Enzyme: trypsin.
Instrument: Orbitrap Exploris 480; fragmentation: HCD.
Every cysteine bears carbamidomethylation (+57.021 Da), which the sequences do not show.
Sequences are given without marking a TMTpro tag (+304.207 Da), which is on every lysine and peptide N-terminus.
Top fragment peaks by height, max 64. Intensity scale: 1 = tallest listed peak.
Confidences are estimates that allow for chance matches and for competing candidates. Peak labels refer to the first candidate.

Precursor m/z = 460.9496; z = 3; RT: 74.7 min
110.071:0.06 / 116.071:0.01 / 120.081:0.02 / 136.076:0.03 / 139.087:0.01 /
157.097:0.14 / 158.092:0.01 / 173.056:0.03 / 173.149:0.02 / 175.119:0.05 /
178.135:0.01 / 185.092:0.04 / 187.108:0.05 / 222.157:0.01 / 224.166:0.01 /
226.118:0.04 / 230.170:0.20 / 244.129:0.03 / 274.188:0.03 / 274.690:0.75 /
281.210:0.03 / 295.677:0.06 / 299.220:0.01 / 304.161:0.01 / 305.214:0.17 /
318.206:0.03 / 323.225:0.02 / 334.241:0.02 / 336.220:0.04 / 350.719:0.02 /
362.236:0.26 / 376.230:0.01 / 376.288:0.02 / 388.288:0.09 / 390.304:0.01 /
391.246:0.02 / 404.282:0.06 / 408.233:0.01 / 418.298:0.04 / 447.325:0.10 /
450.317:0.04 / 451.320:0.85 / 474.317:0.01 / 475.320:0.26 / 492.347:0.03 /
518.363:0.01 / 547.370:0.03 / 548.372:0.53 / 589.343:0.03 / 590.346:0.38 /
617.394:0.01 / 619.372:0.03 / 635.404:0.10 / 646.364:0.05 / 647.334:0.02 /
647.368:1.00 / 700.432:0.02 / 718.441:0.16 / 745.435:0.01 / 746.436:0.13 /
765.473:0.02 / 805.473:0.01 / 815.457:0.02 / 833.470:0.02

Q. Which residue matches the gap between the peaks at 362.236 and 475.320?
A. Observed difference: 113.084. Matching residue: leucine or isoleucine (L/I). Residue mass: 113.084.

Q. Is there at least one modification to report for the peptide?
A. Yes; deamidation on N3.

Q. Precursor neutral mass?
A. (m/z − 1.00728) × 3 = 1379.827 Da.

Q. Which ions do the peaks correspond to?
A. 451.320 y1, 548.372 y2, 274.690 y2^2+, 635.404 y3, 318.206 y3^2+, 362.236 b1, 475.320 b2, 590.346 b3, 647.368 b4, 746.436 b5, 833.470 b6, 617.394 y3-H2O, 815.457 b6-H2O, 334.241 a1, 447.325 a2, 619.372 a4, 718.441 a5, 805.473 a6, 157.097 int. GV, 173.056 int. N(+0.98)G, 185.092 int. SP, 187.108 int. VS, 226.118 int. GVS-H2O, 244.129 int. GVS, 305.214 tag ion

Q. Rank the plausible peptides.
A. GIN(+0.98)GVSPK - 0.99

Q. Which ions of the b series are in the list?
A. b1, b2, b3, b4, b5 and b6.